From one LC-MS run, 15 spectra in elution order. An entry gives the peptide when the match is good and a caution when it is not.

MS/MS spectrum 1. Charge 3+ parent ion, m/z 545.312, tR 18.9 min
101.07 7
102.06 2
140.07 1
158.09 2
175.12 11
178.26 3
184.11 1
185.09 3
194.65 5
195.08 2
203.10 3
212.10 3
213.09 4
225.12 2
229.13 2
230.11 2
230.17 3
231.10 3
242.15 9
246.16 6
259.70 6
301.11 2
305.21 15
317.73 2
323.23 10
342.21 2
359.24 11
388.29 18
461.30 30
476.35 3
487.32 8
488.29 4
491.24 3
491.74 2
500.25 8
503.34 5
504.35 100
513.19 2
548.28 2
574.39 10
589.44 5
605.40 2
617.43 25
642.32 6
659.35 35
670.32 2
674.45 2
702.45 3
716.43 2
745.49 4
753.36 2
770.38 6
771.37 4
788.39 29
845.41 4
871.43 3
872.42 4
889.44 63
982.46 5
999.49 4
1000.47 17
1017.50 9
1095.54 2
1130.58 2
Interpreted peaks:
m/z 175.12: y(1)
m/z 246.16: y(2)
m/z 359.24: y(3)
m/z 488.29: y(4)
m/z 659.35: y(6)
m/z 788.39: y(7)
m/z 889.44: y(8)
m/z 1017.50: y(9)
m/z 1130.58: y(10)
m/z 504.35: b(2)
m/z 617.43: b(3)
m/z 745.49: b(4)
m/z 158.09: y(1)-NH3
m/z 229.13: y(2)-NH3
m/z 342.21: y(3)-NH3
m/z 642.32: y(6)-NH3
m/z 770.38: y(7)-H2O
m/z 771.37: y(7)-NH3
m/z 871.43: y(8)-H2O
m/z 872.42: y(8)-NH3
m/z 999.49: y(9)-H2O
m/z 1000.47: y(9)-NH3
m/z 500.25: y(9)-H2O++
m/z 487.32: b(2)-NH3
m/z 476.35: a(2)
m/z 589.44: a(3)
m/z 203.10: internal TE-CO
m/z 212.10: internal QT-H2O
m/z 213.09: internal TE-H2O
m/z 230.11: internal QT
m/z 231.10: internal TE
m/z 242.15: internal LQ
m/z 301.11: internal ENG
m/z 674.45: internal K(tmtpro)LQ
m/z 101.07: imm Q
m/z 102.06: imm E
m/z 305.21: tag ion
Best hit: AK(tmtpro)LQTENGELAR, 99%
Mods: a TMTpro tag on K2
Molecular formula: C63[13C]7H121N19[15N]2O23
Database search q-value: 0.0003
Organism: Mus musculus
Order not shown by the fragments: A1-K2, N7-G8

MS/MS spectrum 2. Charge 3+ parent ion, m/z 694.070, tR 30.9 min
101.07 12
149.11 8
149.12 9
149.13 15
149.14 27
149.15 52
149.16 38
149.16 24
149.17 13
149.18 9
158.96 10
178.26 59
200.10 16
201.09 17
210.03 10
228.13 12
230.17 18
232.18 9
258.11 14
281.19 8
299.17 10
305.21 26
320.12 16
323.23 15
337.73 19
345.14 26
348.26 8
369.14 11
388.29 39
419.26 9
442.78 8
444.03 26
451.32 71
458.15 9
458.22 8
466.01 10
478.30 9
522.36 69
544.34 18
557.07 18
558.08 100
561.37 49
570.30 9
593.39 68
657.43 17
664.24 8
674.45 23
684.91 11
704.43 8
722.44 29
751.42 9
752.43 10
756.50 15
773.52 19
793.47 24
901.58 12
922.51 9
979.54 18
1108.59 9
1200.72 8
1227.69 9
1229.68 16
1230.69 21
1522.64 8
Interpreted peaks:
m/z 451.32: y(1)
m/z 522.36: y(2)
m/z 593.39: y(3)
m/z 722.44: y(4)
m/z 793.47: y(5)
m/z 922.51: y(6)
m/z 979.54: y(7)
m/z 1108.59: y(8)
m/z 561.37: b(2)
m/z 281.19: b(2)++
m/z 674.45: b(3)
m/z 337.73: b(3)++
m/z 773.52: b(4)
m/z 901.58: b(5)
m/z 704.43: y(4)-H2O
m/z 751.42: y(12)-H2O++
m/z 544.34: b(2)-NH3
m/z 657.43: b(3)-NH3
m/z 756.50: b(4)-NH3
m/z 442.78: b(5)-NH3++
m/z 478.30: b(6)-NH3++
m/z 101.07: a(1)
m/z 258.11: internal AEG
m/z 299.17: internal VQA
m/z 305.21: tag ion
Best hit: QK(tmtpro)IVQAEGEAEAAK(tmtpro), 99%
Mods: a TMTpro tag on K2 and a TMTpro tag on K14
Molecular formula: C78[13C]14H156N20[15N]4O29
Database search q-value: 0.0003
Organism: Mus musculus
Order not shown by the fragments: Q1-K2

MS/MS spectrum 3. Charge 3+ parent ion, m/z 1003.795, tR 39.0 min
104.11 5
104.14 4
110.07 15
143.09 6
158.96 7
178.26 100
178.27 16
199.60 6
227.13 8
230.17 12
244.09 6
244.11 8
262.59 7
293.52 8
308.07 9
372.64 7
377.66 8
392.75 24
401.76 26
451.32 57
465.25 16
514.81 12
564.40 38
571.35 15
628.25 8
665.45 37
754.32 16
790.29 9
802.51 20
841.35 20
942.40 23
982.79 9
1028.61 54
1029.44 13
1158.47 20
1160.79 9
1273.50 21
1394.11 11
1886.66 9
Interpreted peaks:
m/z 451.32: y(1)
m/z 564.40: y(2)
m/z 665.45: y(3)
m/z 802.51: y(4)
m/z 401.76: y(4)++
m/z 1028.61: y(6)
m/z 514.81: y(6)++
m/z 571.35: y(7)++
m/z 465.25: b(1)
m/z 754.32: b(3)
m/z 841.35: b(4)
m/z 942.40: b(5)
m/z 1029.44: b(6)
m/z 1158.47: b(7)
m/z 1273.50: b(8)
m/z 392.75: y(4)-H2O++
m/z 308.07: internal C(cam)M(ox)
m/z 110.07: imm H
Best hit: (tmtpro)-C(cam)C(cam)ESTSEDC(cam)M(ox)ASELPEHTIK(tmtpro) isolated at M+1, 99%
Mods: a TMTpro tag on the N-terminus, carbamidomethylation on C1, carbamidomethylation on C2, carbamidomethylation on C9, oxidation on M10 and a TMTpro tag on K20
Molecular formula: C109[13C]14H200N28[15N]4O46S4
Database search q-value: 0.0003
Organism: Mus musculus
Order not shown by the fragments: C2-E3, C9-E13, P15-E16

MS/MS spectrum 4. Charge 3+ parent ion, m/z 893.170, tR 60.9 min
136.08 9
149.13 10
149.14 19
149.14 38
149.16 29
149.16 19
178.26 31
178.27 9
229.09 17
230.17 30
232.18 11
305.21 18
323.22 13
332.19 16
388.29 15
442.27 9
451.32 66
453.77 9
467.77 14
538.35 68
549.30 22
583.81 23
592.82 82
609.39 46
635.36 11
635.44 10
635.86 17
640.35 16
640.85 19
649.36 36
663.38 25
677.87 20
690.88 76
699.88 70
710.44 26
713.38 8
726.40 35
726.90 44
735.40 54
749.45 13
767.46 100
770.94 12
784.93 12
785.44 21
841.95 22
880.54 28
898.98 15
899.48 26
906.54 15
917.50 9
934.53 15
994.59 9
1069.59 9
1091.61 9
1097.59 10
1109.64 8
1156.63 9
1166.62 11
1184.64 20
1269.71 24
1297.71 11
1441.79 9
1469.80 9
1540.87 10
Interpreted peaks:
m/z 451.32: y(1)
m/z 538.35: y(2)
m/z 609.39: y(3)
m/z 710.44: y(4)
m/z 767.46: y(5)
m/z 880.54: y(6)
m/z 994.59: y(7)
m/z 663.38: b(3)
m/z 332.19: b(3)++
m/z 934.53: b(6)
m/z 467.77: b(6)++
m/z 1097.59: b(7)
m/z 549.30: b(7)++
m/z 1184.64: b(8)
m/z 592.82: b(8)++
m/z 1297.71: b(9)
m/z 649.36: b(9)++
m/z 699.88: b(10)++
m/z 1469.80: b(11)
m/z 735.40: b(11)++
m/z 784.93: b(12)++
m/z 841.95: b(13)++
m/z 898.98: b(14)++
m/z 749.45: y(5)-H2O
m/z 1091.61: y(8)-NH3
m/z 917.50: b(6)-NH3
m/z 1166.62: b(8)-H2O
m/z 583.81: b(8)-H2O++
m/z 640.35: b(9)-H2O++
m/z 690.88: b(10)-H2O++
m/z 726.40: b(11)-H2O++
m/z 906.54: a(6)
m/z 1069.59: a(7)
m/z 1156.63: a(8)
m/z 1269.71: a(9)
m/z 1441.79: a(11)
m/z 229.09: internal NN
m/z 136.08: imm Y
m/z 305.21: tag ion
m/z 640.85: b(9)-H2O++ M+1
m/z 726.90: b(11)-H2O++ M+1
m/z 785.44: b(12)++ M+1
m/z 899.48: b(14)++ M+1
Best hit: (tmtpro)-RSDTGLYSITAVNNLGTASK(tmtpro) isolated at M+1, 99%
Mods: a TMTpro tag on the N-terminus and a TMTpro tag on K20
Molecular formula: C103[13C]14H196N28[15N]4O38
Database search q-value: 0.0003
Organism: Mus musculus
Order not shown by the fragments: R1-D3, T4-L6

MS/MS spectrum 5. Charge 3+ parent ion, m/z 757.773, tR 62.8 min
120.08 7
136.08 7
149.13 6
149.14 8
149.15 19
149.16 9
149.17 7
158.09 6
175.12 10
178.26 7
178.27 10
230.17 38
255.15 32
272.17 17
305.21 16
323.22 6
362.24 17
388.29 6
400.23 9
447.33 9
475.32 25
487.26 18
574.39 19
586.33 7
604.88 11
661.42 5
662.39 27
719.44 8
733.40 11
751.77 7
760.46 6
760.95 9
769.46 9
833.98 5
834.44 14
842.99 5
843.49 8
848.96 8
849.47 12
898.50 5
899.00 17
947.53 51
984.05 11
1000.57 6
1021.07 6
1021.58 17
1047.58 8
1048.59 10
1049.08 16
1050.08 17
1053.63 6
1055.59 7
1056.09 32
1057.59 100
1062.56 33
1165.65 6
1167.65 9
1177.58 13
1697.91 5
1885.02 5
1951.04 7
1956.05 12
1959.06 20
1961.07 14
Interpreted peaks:
m/z 175.12: y(1)
m/z 272.17: y(2)
m/z 400.23: y(4)
m/z 487.26: y(5)
m/z 586.33: y(6)
m/z 733.40: y(7)
m/z 834.44: y(8)
m/z 947.53: y(9)
m/z 1062.56: y(10)
m/z 1177.58: y(11)
m/z 848.96: y(13)++
m/z 898.50: y(14)++
m/z 362.24: b(1)
m/z 475.32: b(2)
m/z 574.39: b(3)
m/z 661.42: b(4)
m/z 604.88: b(6)++
m/z 662.39: b(7)++
m/z 769.46: b(9)++
m/z 842.99: b(10)++
m/z 1048.59: b(15)++
m/z 158.09: y(1)-NH3
m/z 255.15: y(2)-NH3
m/z 760.46: b(9)-H2O++
m/z 833.98: b(10)-H2O++
m/z 447.33: a(2)
m/z 751.77: prec-NH3+++
m/z 120.08: imm F
m/z 305.21: tag ion
m/z 760.95: b(9)-H2O++ M+1
m/z 843.49: b(10)++ M+1
m/z 849.47: y(13)++ M+1
m/z 899.00: y(14)++ M+1
Best hit: (tmtpro)-GIVSK(tmtpro)DDITFVSGAPR isolated at M+1, 99%
Mods: a TMTpro tag on the N-terminus and a TMTpro tag on K5
Molecular formula: C89[13C]14H170N22[15N]4O30
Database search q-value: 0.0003
Organism: Mus musculus
Order not shown by the fragments: G13-A14

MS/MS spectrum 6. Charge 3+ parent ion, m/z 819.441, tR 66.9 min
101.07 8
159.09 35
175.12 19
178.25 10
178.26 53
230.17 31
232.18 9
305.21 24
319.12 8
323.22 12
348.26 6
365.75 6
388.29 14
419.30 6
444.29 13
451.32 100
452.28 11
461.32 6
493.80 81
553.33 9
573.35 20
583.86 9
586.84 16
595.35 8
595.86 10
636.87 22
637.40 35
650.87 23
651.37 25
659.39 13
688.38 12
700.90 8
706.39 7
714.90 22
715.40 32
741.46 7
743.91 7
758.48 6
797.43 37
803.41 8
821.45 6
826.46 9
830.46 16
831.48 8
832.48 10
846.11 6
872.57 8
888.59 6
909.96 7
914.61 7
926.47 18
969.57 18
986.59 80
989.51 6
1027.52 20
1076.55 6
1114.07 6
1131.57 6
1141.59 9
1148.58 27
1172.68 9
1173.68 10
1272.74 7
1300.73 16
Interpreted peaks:
m/z 451.32: y(1)
m/z 637.40: y(2)
m/z 797.43: y(3)
m/z 926.47: y(4)
m/z 1027.52: y(5)
m/z 461.32: b(1)
m/z 758.48: b(4)
m/z 986.59: b(6)
m/z 493.80: b(6)++
m/z 1172.68: b(7)
m/z 586.84: b(7)++
m/z 1300.73: b(8)
m/z 650.87: b(8)++
m/z 714.90: b(9)++
m/z 909.96: b(12)++
m/z 741.46: b(4)-NH3
m/z 969.57: b(6)-NH3
m/z 706.39: b(9)-NH3++
m/z 1272.74: a(8)
m/z 101.07: imm Q
m/z 159.09: imm W
m/z 305.21: tag ion
m/z 651.37: b(8)++ M+1
m/z 715.40: b(9)++ M+1
m/z 1173.68: b(7) M+1
Best hit: (tmtpro)-RPTVLDWQQTEC(cam)WK(tmtpro) isolated at M+1, 99%
Mods: a TMTpro tag on the N-terminus, carbamidomethylation on C12 and a TMTpro tag on K14
Molecular formula: C98[13C]14H173N25[15N]4O30S
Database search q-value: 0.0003
Organism: Mus musculus
Order not shown by the fragments: P2-V4, L5-D6

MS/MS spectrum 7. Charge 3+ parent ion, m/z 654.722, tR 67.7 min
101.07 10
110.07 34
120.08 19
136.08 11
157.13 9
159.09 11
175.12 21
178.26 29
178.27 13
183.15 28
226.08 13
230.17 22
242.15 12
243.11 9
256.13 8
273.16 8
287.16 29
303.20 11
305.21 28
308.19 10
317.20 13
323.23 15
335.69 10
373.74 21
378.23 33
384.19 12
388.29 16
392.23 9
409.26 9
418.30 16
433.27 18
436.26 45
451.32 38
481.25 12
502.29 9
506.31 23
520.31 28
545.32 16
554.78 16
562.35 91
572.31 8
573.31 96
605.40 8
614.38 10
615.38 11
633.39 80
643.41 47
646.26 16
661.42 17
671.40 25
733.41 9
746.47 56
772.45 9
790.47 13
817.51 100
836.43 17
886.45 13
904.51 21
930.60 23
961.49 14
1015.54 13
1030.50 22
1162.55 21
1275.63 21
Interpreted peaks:
m/z 451.32: y(1)
m/z 562.35: y(2)
m/z 661.42: y(3)
m/z 790.47: y(4)
m/z 904.51: y(5)
m/z 433.27: b(1)
m/z 520.31: b(2)
m/z 633.39: b(3)
m/z 746.47: b(4)
m/z 817.51: b(5)
m/z 930.60: b(6)
m/z 545.32: y(2)-NH3
m/z 643.41: y(3)-H2O
m/z 772.45: y(4)-H2O
m/z 1015.54: y(6)-NH3
m/z 502.29: b(2)-H2O
m/z 615.38: b(3)-H2O
m/z 605.40: a(3)
m/z 242.15: internal IQ
m/z 243.11: internal QN
m/z 101.07: imm Q
m/z 305.21: tag ion
Best hit: (tmtpro)-QSILAIQNEVE(-h2o)K(tmtpro), 90%
Mods: a TMTpro tag on the N-terminus, dehydration on E11 and a TMTpro tag on K12
Molecular formula: C75[13C]14H150N18[15N]4O26
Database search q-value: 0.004
Organism: Mus musculus
Order not shown by the fragments: none

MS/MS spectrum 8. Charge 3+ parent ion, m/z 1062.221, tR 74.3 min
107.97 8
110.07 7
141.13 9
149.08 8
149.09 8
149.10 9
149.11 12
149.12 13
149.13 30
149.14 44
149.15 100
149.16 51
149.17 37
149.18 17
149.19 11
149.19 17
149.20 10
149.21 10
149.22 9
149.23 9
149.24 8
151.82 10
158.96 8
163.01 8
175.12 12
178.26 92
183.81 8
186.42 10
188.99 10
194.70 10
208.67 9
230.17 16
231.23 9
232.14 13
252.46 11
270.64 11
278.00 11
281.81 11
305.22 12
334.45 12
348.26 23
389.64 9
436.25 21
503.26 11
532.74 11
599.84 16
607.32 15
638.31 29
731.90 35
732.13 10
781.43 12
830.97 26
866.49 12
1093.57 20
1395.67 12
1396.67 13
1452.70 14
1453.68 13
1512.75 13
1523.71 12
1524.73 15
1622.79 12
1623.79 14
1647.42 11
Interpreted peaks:
m/z 175.12: y(1)
m/z 232.14: y(2)
m/z 607.32: y(5)
m/z 1093.57: y(10)
m/z 1395.67: y(13)
m/z 1452.70: y(14)
m/z 1523.71: y(15)
m/z 1622.79: y(16)
m/z 436.25: b(1)
m/z 638.31: b(3)
m/z 599.84: b(6)++
m/z 731.90: b(8)++
m/z 781.43: b(9)++
m/z 830.97: b(10)++
m/z 866.49: b(11)++
m/z 305.22: tag ion
m/z 1396.67: y(13) M+1
m/z 1623.79: y(16) M+1
Best hit: (tmtpro)-MSDAGK(tmtpro)YTVVAGGNMSTANLFVEGR isolated at M+1, 99%
Mods: a TMTpro tag on the N-terminus and a TMTpro tag on K6
Molecular formula: C125[13C]14H225N33[15N]4O43S2
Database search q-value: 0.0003
Organism: Mus musculus
Order not shown by the fragments: S2-D3, A4-K6, Y7-T8, G13-M15, S16-L20, F21-E23

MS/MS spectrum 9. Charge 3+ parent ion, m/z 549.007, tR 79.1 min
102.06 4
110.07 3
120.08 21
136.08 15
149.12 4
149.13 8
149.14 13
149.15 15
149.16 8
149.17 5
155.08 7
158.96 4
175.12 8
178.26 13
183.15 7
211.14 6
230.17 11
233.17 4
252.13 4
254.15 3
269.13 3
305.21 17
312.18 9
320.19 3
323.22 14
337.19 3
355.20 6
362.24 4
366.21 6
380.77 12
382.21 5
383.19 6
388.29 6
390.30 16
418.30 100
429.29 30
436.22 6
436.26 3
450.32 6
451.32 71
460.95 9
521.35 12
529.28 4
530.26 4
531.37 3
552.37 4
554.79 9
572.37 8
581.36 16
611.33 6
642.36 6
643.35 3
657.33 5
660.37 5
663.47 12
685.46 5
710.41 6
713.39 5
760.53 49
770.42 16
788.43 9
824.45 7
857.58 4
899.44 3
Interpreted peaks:
m/z 451.32: y(1)
m/z 663.47: y(3)
m/z 760.53: y(4)
m/z 380.77: y(4)++
m/z 857.58: y(5)
m/z 429.29: y(5)++
m/z 660.37: b(6)
m/z 788.43: b(8)
m/z 269.13: b(3)-H2O
m/z 382.21: b(4)-H2O
m/z 383.19: b(4)-NH3
m/z 529.28: b(5)-H2O
m/z 530.26: b(5)-NH3
m/z 642.36: b(6)-H2O
m/z 643.35: b(6)-NH3
m/z 713.39: b(7)-H2O
m/z 770.42: b(8)-H2O
m/z 252.13: internal GPP
m/z 120.08: imm F
m/z 305.21: tag ion
Best hit: QGTIFLAGPPLVK(tmtpro), 90%
Mods: a TMTpro tag on K13
Molecular formula: C72[13C]7H130N16[15N]2O19
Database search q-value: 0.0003
Organism: Mus musculus
Order not shown by the fragments: Q1-L6, A7-G8, L11-V12

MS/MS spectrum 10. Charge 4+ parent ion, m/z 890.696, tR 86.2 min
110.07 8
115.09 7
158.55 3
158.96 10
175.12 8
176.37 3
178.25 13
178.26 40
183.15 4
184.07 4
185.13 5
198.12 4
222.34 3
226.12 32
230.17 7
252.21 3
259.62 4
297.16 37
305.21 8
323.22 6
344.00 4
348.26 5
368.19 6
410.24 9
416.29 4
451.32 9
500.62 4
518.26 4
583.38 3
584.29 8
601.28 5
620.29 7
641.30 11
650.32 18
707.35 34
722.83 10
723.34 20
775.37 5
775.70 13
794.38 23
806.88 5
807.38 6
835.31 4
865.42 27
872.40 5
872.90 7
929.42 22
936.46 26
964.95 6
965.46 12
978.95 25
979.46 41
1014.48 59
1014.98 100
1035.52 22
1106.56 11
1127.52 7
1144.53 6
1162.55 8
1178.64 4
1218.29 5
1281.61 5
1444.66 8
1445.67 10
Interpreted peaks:
m/z 175.12: y(1)
m/z 650.32: y(6)
m/z 707.35: y(7)
m/z 794.38: y(8)
m/z 865.42: y(9)
m/z 936.46: y(10)
m/z 1035.52: y(11)
m/z 518.26: y(11)++
m/z 1106.56: y(12)
m/z 1144.53: b(6)
m/z 1281.61: b(7)
m/z 641.30: b(7)++
m/z 1444.66: b(8)
m/z 722.83: b(8)++
m/z 806.88: b(10)++
m/z 872.40: b(11)++
m/z 929.42: b(13)++
m/z 978.95: b(14)++
m/z 1014.48: b(15)++
m/z 723.34: b(3)-NH3
m/z 1127.52: b(6)-NH3
m/z 185.13: internal AL
m/z 110.07: imm H
m/z 305.21: tag ion
m/z 807.38: b(10)++ M+1
m/z 872.90: b(11)++ M+1
m/z 979.46: b(14)++ M+1
m/z 1014.98: b(15)++ M+1
m/z 1445.67: b(8) M+1
Best hit: (tmtpro)-FC(cam)QEFQHYPAMGGVAP(ox)QALAVAASGPGSSFR isolated at M+1, 90%
Mods: a TMTpro tag on the N-terminus, carbamidomethylation on C2 and oxidation on P16
Molecular formula: C152[13C]7H237N41[15N]2O46S2
Organism: Mus musculus
Order not shown by the fragments: F1-Q6, P9-A10, P16-L19, P26-F30

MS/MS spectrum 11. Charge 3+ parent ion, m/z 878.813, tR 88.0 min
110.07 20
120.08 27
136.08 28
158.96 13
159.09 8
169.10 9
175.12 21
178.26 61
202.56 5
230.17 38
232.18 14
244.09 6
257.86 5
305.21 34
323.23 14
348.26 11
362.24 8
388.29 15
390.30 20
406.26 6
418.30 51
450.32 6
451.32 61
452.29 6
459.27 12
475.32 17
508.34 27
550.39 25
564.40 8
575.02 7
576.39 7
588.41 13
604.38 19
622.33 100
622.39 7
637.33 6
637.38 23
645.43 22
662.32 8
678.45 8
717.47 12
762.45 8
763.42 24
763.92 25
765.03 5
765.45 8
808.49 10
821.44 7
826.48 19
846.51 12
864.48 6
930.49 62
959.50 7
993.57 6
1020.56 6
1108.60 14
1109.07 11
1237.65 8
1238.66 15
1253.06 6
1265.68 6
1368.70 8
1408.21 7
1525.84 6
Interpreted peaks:
m/z 175.12: y(1)
m/z 459.27: y(5)
m/z 622.33: y(6)
m/z 1525.84: y(12)
m/z 763.42: y(12)++
m/z 418.30: b(1)
m/z 604.38: b(2)
m/z 717.47: b(3)
m/z 846.51: b(4)
m/z 993.57: b(5)
m/z 1108.60: b(6)
m/z 390.30: a(1)
m/z 576.39: a(2)
m/z 120.08: imm F
m/z 136.08: imm Y
m/z 159.09: imm W
m/z 305.21: tag ion
m/z 763.92: y(12)++ M+1
Best hit: (tmtpro)-LWIEFDGEK(tmtpro)GLDYGGVAR isolated at M+1, 99%
Mods: a TMTpro tag on the N-terminus and a TMTpro tag on K9
Molecular formula: C109[13C]14H187N25[15N]4O34
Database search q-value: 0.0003
Organism: Mus musculus
Order not shown by the fragments: G7-D12, G14-A17

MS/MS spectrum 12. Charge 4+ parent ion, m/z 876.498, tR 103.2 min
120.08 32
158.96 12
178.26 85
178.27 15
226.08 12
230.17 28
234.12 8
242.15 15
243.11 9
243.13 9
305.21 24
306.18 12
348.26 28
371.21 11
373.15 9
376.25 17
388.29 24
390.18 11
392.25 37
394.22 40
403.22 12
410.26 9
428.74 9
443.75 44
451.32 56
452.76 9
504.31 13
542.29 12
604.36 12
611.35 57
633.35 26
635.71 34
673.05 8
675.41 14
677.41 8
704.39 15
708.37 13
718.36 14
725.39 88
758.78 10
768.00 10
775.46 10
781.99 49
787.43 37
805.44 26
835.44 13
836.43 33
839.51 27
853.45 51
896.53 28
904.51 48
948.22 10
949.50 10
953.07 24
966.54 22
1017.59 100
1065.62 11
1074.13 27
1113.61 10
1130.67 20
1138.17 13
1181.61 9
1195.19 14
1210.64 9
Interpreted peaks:
m/z 451.32: y(1)
m/z 611.35: y(2)
m/z 306.18: y(2)++
m/z 725.39: y(3)
m/z 853.45: y(4)
m/z 966.54: y(5)
m/z 1113.61: y(6)
m/z 376.25: b(1)
m/z 504.31: b(2)
m/z 633.35: b(3)
m/z 704.39: b(4)
m/z 805.44: b(5)
m/z 904.51: b(6)
m/z 1017.59: b(7)
m/z 1130.67: b(8)
m/z 781.99: b(9)++
m/z 839.51: b(10)++
m/z 896.53: b(11)++
m/z 953.07: b(12)++
m/z 1074.13: b(14)++
m/z 1138.17: b(15)++
m/z 1195.19: b(16)++
m/z 708.37: y(3)-NH3
m/z 835.44: y(4)-H2O
m/z 836.43: y(4)-NH3
m/z 787.43: b(5)-H2O
m/z 1065.62: b(14)-NH3++
m/z 348.26: a(1)
m/z 242.15: internal LQ
m/z 243.11: internal QN
m/z 243.13: internal LE
m/z 390.18: internal QNF
m/z 775.46: internal LK(tmtpro)DN
m/z 120.08: imm F
m/z 305.21: tag ion
Best hit: (tmtpro)-AQEATVLLK(tmtpro)DNLELQNFLQNC(cam)K(tmtpro) isolated at M+1, 99%
Mods: a TMTpro tag on the N-terminus, a TMTpro tag on K9, carbamidomethylation on C21 and a TMTpro tag on K22
Molecular formula: C136[13C]21H260N34[15N]6O46S
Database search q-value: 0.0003
Organism: Mus musculus
Order not shown by the fragments: E13-L14

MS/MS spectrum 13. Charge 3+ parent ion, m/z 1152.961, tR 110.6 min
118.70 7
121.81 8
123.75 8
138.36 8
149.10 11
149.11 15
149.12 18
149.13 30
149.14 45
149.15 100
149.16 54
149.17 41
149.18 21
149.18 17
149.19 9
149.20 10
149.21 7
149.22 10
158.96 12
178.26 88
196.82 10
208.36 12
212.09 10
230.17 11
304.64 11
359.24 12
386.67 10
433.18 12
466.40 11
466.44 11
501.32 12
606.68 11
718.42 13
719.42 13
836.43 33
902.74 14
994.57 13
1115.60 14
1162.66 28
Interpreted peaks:
m/z 718.42: y(6)
m/z 994.57: y(8)
m/z 1162.66: y(10)
m/z 836.43: b(5)
m/z 719.42: y(6) M+1
Best hit: (tmtpro)-LDSTDIYNELK(tmtpro)ETYPAYLPLYVAR isolated at M+1, 60%

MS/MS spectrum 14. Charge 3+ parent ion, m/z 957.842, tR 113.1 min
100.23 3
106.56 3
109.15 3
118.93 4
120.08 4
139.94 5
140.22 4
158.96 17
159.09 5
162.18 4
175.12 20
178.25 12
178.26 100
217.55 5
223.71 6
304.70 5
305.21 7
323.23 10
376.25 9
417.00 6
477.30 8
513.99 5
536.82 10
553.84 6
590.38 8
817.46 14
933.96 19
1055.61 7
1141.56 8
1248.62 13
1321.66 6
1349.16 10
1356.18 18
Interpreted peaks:
m/z 175.12: y(1)
m/z 817.46: y(7)
m/z 536.82: y(9)++
m/z 933.96: y(16)++
m/z 376.25: b(1)
m/z 477.30: b(2)
m/z 590.38: b(3)
m/z 120.08: imm F
m/z 159.09: imm W
m/z 305.21: tag ion
Best hit: (tmtpro)-ATILWDNAFSEMDRVPFVVAER isolated at M+1, 90%
Mods: a TMTpro tag on the N-terminus
Molecular formula: C124[13C]7H201N31[15N]2O37S
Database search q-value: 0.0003
Organism: Mus musculus
Order not shown by the fragments: L4-D6, N7-D13, R14-V15, P16-E21

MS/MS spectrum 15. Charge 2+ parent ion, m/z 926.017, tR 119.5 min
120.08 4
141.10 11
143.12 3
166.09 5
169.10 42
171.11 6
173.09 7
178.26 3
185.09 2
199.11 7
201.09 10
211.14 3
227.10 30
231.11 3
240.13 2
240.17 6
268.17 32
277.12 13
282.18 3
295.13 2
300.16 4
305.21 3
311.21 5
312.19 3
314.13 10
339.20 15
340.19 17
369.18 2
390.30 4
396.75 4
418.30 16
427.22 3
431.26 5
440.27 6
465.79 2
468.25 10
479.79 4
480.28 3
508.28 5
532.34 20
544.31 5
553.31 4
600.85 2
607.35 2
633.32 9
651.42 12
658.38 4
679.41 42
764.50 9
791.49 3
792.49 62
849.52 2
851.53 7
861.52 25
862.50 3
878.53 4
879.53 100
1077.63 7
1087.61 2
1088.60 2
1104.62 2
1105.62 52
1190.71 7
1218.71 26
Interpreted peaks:
m/z 166.09: y(1)
m/z 295.13: y(2)
m/z 633.32: y(6)
m/z 418.30: b(1)
m/z 532.34: b(2)
m/z 679.41: b(3)
m/z 792.49: b(4)
m/z 879.53: b(5)
m/z 1105.62: b(7)
m/z 1218.71: b(8)
m/z 277.12: y(2)-H2O
m/z 861.52: b(5)-H2O
m/z 862.50: b(5)-NH3
m/z 1087.61: b(7)-H2O
m/z 1088.60: b(7)-NH3
m/z 390.30: a(1)
m/z 651.42: a(3)
m/z 764.50: a(4)
m/z 851.53: a(5)
m/z 1077.63: a(7)
m/z 1190.71: a(8)
m/z 141.10: internal PA-CO
m/z 143.12: internal AV-CO
m/z 169.10: internal PA
m/z 171.11: internal AV
m/z 173.09: internal AE-CO
m/z 185.09: internal SP
m/z 199.11: internal PE-CO
m/z 201.09: internal AE
m/z 211.14: internal LP
m/z 227.10: internal PE
m/z 268.17: internal PAV
m/z 282.18: internal LPA
m/z 300.16: internal VAE
m/z 314.13: internal SPE
m/z 339.20: internal PAVA
m/z 340.19: internal PEL
m/z 427.22: internal LSPE
m/z 468.25: internal PAVAE
m/z 508.28: internal PELPA
m/z 607.35: internal PELPAV
m/z 120.08: imm F
m/z 305.21: tag ion
Best hit: (tmtpro)-LNFLSPELPAVAEF, 99%
Mods: a TMTpro tag on the N-terminus
Molecular formula: C82[13C]7H136N16[15N]2O24
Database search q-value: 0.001
Organism: Mus musculus
Specificity: one end was not made by the enzyme
Order not shown by the fragments: P6-E7, P9-A12

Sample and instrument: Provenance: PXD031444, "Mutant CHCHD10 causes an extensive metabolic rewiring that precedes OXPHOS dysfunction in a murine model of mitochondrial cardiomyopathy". Sample: Mus musculus. Protein cleavage by trypsin. Spectra were recorded on Orbitrap Fusion Lumos using HCD fragmentation.